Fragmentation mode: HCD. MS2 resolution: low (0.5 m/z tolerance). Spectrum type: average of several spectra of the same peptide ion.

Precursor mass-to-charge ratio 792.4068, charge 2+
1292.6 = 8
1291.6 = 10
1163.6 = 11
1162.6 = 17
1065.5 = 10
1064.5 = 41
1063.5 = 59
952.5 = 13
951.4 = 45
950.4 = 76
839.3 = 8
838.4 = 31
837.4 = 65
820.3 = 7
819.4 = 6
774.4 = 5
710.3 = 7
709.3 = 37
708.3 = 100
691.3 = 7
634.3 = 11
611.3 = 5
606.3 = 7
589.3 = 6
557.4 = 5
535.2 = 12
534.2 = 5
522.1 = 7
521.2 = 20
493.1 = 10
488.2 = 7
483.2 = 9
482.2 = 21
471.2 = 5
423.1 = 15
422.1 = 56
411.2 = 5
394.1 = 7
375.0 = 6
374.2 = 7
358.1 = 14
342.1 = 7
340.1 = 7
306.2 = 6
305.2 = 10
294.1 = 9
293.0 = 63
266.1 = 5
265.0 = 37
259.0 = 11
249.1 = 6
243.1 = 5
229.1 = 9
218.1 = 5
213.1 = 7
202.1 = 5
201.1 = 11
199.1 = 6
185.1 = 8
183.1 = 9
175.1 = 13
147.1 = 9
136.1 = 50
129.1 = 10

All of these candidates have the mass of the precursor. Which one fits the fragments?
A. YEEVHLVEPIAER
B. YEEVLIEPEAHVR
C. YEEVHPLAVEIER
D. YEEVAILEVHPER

Answer: B
b and y ion matches: 10 for A, 14 for B, 7 for C and 7 for D.

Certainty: very high
Fragment assignments: y1 175.1 | a2 265.0 | b2 293.0 | y3 411.2 | b3 422.1 | b3 13C 423.1 | y4 482.2 | y4 13C 483.2 | a4 493.1 | b4 521.2 | b4 13C 522.1 | a5 606.3 | y5 611.3 | b5 634.3 | y6-NH3 691.3 | y6 708.3 | y6 13C 709.3 | y7-H2O 819.4 | y7-NH3 820.3 | y7 837.4 | y7 13C 838.4 | y8 950.4 | y8 13C 951.4 | y9 1063.5 | y9 13C 1064.5 | y10 1162.6 | y10 13C 1163.6 | y11 1291.6 | y11 13C 1292.6